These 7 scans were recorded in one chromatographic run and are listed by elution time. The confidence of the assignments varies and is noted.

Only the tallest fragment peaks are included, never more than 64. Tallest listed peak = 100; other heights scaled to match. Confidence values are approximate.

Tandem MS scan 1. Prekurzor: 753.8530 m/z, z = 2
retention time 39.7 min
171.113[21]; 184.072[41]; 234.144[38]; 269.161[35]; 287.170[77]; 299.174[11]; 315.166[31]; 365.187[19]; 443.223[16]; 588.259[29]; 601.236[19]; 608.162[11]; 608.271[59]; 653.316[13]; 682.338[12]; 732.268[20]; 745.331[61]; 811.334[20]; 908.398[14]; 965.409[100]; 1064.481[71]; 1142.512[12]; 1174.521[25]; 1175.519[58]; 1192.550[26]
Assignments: y9 (965.41), a4 (287.17), y10 (1064.48), y7 (745.33), y6 (608.27), y11-NH3 (1175.52), b3-H2O (184.07), y2 (234.14), b4 (315.17), y11-NH3++ (588.26), y11 (1192.55), y11-H2O (1174.52), internal GI (171.11), y3 (365.19), b5 (443.22), y8 (908.40), y12++ (653.32), b12 (1142.51)
Proposed sequence: GSGIQVGYHGADMSK (firm)
Precursor error: -1.2 ppm
Observed mass: 1505.691 Da

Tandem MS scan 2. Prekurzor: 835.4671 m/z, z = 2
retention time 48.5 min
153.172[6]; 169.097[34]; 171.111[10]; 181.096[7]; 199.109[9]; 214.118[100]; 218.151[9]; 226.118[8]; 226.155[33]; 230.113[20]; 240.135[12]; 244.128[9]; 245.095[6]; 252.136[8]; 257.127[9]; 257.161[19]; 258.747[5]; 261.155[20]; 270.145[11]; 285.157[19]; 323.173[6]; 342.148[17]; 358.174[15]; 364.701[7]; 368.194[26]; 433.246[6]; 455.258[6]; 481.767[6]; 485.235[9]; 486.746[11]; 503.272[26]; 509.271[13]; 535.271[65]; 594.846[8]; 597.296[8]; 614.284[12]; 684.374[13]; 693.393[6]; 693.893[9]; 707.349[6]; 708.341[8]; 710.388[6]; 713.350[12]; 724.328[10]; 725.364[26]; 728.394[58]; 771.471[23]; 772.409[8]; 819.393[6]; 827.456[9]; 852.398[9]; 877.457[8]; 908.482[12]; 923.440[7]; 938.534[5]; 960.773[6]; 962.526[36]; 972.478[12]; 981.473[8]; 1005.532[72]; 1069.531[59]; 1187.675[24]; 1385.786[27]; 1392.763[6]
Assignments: b3 (214.12), y8 (962.53), y12 (1385.79), y10 (1187.68), y2 (261.16), b4 (285.16), a4 (257.16), y4 (509.27), internal AAP (240.14), internal APT (270.15), y2-NH3 (244.13), y12++ M+1 (693.89), internal APT-H2O (252.14), y8++ (481.77), y12++ (693.39)
Proposed sequence: AAAAPTPKPLKDTFNK (good)
Precursor error: -0.2 ppm
Observed mass: 1668.920 Da

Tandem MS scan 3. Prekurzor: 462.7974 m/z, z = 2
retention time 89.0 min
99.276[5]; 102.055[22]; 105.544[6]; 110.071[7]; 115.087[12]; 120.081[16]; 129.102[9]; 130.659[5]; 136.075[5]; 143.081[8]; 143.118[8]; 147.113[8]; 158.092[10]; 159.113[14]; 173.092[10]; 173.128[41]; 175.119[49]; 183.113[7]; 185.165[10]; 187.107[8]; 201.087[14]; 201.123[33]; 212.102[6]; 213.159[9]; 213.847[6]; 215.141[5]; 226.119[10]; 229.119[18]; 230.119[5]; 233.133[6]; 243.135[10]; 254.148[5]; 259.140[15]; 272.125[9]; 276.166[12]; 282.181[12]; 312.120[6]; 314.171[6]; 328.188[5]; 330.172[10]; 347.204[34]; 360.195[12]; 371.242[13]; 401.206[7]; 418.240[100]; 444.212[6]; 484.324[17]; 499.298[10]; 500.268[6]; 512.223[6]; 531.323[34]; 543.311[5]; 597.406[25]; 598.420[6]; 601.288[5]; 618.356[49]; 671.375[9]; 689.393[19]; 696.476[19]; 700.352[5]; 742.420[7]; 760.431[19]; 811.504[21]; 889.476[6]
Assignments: y1 (175.12), a2 (201.12), y5 (597.41), y7 (811.50), y6 (696.48), b2 (229.12), y4 (484.32), y3 (371.24), y1-NH3 (158.09), b3 (328.19)
Proposed sequence: IN(+0.98)VILPVR (firm)
Precursor error: -0.2 ppm
Observed mass: 923.580 Da

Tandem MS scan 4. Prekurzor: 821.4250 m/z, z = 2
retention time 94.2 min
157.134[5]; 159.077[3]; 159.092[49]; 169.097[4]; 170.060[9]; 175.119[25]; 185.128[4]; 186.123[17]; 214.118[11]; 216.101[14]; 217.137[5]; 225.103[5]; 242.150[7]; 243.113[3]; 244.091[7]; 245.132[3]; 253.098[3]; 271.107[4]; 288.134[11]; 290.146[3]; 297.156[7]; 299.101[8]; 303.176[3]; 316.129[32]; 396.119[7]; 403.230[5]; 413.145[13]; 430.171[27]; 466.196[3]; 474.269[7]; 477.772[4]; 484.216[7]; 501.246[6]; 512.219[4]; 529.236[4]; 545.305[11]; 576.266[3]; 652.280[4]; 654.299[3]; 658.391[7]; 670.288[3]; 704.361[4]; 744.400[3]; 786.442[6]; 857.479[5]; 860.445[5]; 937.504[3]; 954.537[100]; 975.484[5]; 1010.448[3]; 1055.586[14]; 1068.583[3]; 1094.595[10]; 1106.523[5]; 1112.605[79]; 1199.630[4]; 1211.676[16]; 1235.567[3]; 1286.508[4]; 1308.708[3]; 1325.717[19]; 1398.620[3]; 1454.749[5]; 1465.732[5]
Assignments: y9 (954.54), y11 (1112.61), Imm-W (159.09), b2 (316.13), b3 (430.17), y1 (175.12), y13 (1325.72), internal NV-CO (186.12), y12 (1211.68), y10 (1055.59), b3-NH3 (413.15), internal NV (214.12), a2 (288.13), y5 (545.31), y11-H2O (1094.60), internal EN (244.09), y6 (658.39), internal QL (242.15), internal PAQ (297.16), y4 (474.27), a4 (501.25), y7 (786.44), internal LA-CO (157.13), y3 (403.23), y8 (857.48), y14 (1454.75), b4 (529.24), internal LA (185.13), internal PA (169.10), b4-NH3 (512.22), y9++ (477.77), y9-NH3 (937.50), y2 (290.15), internal GT (159.08), b6-NH3 (670.29)
Proposed sequence: WENVGTPAQLAALDR as its M+1 isotope (firm)
Observed mass: 1640.835 Da (M+1 peak)

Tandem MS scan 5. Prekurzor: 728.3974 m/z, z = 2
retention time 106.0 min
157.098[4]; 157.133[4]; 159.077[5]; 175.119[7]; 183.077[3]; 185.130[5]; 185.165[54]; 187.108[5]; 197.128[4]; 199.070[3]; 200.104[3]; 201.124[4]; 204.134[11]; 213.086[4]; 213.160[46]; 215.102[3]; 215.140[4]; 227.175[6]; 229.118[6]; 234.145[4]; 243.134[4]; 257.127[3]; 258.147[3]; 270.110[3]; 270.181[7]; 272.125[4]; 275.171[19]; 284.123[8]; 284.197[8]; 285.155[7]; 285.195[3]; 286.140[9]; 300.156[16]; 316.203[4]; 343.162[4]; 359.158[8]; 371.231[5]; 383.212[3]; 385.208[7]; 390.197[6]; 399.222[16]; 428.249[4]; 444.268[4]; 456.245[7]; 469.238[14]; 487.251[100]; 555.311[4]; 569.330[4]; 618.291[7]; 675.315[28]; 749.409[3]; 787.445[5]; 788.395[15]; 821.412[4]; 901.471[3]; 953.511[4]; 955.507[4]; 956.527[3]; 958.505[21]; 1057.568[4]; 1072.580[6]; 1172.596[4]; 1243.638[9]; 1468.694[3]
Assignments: y5 (487.25), a2 (185.17), b2 (213.16), y7 (675.32), y10 (958.51), y3 (275.17), internal LAD (300.16), b4 (399.22), y8 (788.40), y2 (204.13), y13 (1243.64), internal ADV (286.14), b3 (284.20), internal PN(+0.98)A (284.12), y6 (618.29), internal DVGL (385.21), internal VGL (270.18), y4 (390.20), internal LL (227.18), y2-NH3 (187.11), a4 (371.23), b6 (555.31), y12 (1172.60), y11 (1057.57), internal ADVG (343.16), internal PN(+0.98) (213.09), internal DVG (272.13), internal VG (157.10), y9 (901.47), y3-NH3 (258.15), internal DV (215.10)
Proposed sequence: VLADVGLLGMPN(+0.98)AGK (firm)
Precursor error: -0.0 ppm
Observed mass: 1454.780 Da

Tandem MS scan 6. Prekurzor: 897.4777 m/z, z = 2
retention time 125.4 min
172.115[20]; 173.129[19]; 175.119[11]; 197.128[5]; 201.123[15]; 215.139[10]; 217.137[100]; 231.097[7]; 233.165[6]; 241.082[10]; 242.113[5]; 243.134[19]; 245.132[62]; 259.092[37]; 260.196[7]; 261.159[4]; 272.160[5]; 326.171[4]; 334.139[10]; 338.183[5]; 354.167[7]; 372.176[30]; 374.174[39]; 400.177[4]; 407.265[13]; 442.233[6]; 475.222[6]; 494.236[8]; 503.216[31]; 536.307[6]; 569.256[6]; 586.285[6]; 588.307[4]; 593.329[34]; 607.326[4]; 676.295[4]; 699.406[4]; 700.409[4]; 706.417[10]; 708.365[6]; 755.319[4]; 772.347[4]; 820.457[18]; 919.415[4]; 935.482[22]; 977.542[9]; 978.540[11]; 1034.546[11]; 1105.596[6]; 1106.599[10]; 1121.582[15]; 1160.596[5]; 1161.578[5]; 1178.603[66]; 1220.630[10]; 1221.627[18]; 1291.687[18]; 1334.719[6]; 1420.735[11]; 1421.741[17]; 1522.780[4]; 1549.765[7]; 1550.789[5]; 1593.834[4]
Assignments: a2 (173.13), y11 M+1 (1221.63), y13 M+1 (1421.74), b2 (201.12), y1 (175.12), y9 M+1 (978.54), y13 (1420.74), y10 M+1 (1106.60), y11 (1220.63), y9 (977.54), y4 (494.24), y10 (1105.60), b5-H2O (442.23), y6 (708.37), b3 (272.16), y5 (607.33)
Proposed sequence: SIATSIDQGVLTIGFDR as its M+1 isotope (good)
Observed mass: 1792.941 Da (M+1 peak)

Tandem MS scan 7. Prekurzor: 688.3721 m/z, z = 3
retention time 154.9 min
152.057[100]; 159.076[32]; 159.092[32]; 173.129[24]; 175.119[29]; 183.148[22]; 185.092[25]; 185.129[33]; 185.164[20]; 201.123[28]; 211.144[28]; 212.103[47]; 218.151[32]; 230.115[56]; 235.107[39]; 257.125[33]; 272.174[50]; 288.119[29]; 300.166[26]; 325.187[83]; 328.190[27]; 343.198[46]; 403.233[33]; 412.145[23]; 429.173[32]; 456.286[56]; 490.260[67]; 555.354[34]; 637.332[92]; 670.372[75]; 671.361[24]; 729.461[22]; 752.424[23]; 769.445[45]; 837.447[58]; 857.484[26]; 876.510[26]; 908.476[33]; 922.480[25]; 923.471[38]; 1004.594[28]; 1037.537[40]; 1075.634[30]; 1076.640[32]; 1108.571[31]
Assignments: y6 (637.33), b3-H2O (325.19), b6 (670.37), y5 (490.26), y8 (837.45), b2 (230.12), b4 (456.29), b2-H2O (212.10), b3 (343.20), b7 (769.45), y10 (1037.54), internal FS (235.11), b5 (555.35), internal GQA (257.13), y4 (403.23), y9 (908.48), y2 (218.15), internal SA (159.08), y11 (1108.57), internal SAE (288.12), y2-NH3 (201.12), internal LVD (328.19)
Proposed sequence: (+57.02)-ATILVDVVSAEASIFSGQAK (fair)
Observed mass: 2062.094 Da

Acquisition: The sample was prepared from Cupriavidus metallidurans CH34. The proteins were cleaved with trypsin. Spectra were recorded on Orbitrap Exploris 480 using HCD fragmentation.